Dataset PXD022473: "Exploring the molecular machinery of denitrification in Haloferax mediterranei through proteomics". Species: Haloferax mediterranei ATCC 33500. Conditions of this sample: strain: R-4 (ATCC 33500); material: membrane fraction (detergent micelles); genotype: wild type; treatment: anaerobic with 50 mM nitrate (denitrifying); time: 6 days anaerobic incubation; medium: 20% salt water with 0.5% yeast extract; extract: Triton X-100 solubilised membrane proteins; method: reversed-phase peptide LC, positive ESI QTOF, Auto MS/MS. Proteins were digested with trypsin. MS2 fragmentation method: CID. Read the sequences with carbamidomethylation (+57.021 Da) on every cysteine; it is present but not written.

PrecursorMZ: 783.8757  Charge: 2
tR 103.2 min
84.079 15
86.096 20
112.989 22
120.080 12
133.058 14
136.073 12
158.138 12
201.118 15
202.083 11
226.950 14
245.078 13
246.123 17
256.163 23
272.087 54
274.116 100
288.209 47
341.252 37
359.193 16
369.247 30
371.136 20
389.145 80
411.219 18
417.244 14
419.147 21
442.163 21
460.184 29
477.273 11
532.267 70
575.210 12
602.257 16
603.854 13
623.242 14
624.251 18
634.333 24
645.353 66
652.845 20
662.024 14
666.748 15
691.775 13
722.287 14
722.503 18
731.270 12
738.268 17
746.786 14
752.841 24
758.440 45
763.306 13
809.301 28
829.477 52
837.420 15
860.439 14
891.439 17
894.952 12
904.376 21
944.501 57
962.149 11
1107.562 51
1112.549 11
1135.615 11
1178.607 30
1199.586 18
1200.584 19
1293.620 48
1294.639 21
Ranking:
* SWDAYDAILDELR (prob. 99%)
Modified residues: none; Intensity explained: 54%; Bond coverage: 10 of 12; Measured neutral mass: 1565.737 Da; Residues the ladder does not order: S1-W2, L12-R13
Fragment annotation: 86.10 is Imm-L/I | 136.07 is Imm-Y | 245.08 is int. DE | 246.12 is a2 | 274.12 is b2 | 288.21 is y2 | 371.14 is b3-H2O | 389.15 is b3 | 417.24 is y3 | 460.18 is b4 | 532.27 is y4 | 623.24 is b5 | 645.35 is y5 | 738.27 is b6 | 758.44 is y6 | 809.30 is b7 | 829.48 is y7 | 904.38 is b8-H2O | 944.50 is y8 | 1107.56 is y9 | 1178.61 is y10 | 1293.62 is y11